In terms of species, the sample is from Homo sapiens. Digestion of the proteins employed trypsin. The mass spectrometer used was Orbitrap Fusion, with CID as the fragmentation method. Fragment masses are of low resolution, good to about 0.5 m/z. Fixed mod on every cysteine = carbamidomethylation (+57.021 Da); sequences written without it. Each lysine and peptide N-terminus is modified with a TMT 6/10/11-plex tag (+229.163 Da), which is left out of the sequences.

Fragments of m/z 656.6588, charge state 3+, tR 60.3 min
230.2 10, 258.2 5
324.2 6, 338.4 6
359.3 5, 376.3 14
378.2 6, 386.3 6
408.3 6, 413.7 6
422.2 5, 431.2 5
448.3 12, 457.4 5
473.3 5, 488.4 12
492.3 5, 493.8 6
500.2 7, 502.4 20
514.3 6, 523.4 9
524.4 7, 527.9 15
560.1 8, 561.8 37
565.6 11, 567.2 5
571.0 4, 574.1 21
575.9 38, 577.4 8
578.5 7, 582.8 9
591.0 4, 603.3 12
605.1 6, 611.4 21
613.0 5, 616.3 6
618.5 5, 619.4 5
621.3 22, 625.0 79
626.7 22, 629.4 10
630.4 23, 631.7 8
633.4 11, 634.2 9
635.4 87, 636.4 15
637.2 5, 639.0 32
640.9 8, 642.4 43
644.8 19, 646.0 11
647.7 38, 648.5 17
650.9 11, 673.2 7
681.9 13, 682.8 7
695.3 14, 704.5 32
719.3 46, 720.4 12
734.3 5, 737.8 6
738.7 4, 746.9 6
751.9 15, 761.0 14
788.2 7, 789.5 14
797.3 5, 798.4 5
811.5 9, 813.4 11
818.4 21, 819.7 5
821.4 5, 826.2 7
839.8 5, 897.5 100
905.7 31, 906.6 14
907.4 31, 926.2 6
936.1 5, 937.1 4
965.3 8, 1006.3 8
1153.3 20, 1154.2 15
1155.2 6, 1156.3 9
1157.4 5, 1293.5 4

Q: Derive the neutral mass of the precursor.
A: M = (m/z − 1.00728) × 3 = 1966.955 Da.

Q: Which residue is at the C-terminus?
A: R = arginine.

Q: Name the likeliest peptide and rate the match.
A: ERCPACFVGTITGDR
Conf.: 99%

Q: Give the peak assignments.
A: b1 = 359.3, y4-NH3 = 431.2, y4 = 448.3, b6^2 = 502.4, b7^2 = 575.9, b8^2 = 625.0, b9-H2O^2 = 644.8, y12^2 = 647.7, precursor-H2O^3 = 650.9, b10-H2O^2 = 695.3, b10^2 = 704.5, y7 = 719.3, y7 iso1 = 720.4, b11-H2O^2 = 751.9, b11^2 = 761.0, b12^2 = 811.5, y8 = 818.4, b14^2 = 897.5, y12 = 1293.5

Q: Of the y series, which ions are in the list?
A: y4, y7, y8 and y12.

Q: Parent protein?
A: Phosphoribosylformylglycinamidine synthase (PFAS, O15067), residues 582 to 596.